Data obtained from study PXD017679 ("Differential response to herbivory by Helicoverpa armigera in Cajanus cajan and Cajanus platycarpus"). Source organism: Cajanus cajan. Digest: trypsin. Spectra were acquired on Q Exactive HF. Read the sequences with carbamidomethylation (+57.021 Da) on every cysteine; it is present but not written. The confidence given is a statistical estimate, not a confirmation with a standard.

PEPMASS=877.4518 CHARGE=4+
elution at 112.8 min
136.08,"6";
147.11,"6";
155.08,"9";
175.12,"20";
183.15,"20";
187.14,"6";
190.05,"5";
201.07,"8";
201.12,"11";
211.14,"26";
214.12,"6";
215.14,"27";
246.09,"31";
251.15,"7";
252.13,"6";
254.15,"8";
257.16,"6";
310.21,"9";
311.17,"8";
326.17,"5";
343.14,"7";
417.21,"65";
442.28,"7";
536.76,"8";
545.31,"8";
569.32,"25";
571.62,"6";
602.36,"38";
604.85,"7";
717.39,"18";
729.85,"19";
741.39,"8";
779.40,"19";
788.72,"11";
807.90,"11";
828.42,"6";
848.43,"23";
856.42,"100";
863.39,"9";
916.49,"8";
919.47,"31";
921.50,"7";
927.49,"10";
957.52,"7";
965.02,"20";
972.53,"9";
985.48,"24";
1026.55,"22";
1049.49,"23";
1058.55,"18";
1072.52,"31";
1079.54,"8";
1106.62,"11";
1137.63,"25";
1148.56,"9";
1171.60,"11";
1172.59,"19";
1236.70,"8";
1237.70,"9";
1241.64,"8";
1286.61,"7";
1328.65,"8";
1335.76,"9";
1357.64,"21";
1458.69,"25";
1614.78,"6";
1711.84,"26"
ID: MNPLVSVLHLYDVVNTPGVTADVSHMDTGAVVR
Confidence in the match: 99%
Formula: C153H248N42O48S2
Theoretical neutral mass: 3505.7698 Da
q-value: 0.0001
Organism: Cajanus cajan
Observed mass: 3505.778 Da
Fragment assignments:
* 175.12 = y1
* 602.36 = y6
* 717.39 = y7
* 848.43 = y8
* 985.48 = y9
* 1072.52 = y10
* 536.76 = y10^2
* 1171.60 = y11
* 1286.61 = y12
* 1357.64 = y13
* 1458.69 = y14
* 729.85 = y14^2
* 1614.78 = y16
* 807.90 = y16^2
* 1711.84 = y17
* 856.42 = y17^2
* 246.09 = b2
* 343.14 = b3
* 741.39 = b7
* 257.16 = y2-17
* 155.08 = int. PG
* 183.15 = int. PL-28
* 201.12 = int. VT
* 211.14 = int. PL
* 214.12 = int. VN
* 251.15 = int. LH
* 254.15 = int. PGV
* 310.21 = int. PLV
* 136.08 = imm. Y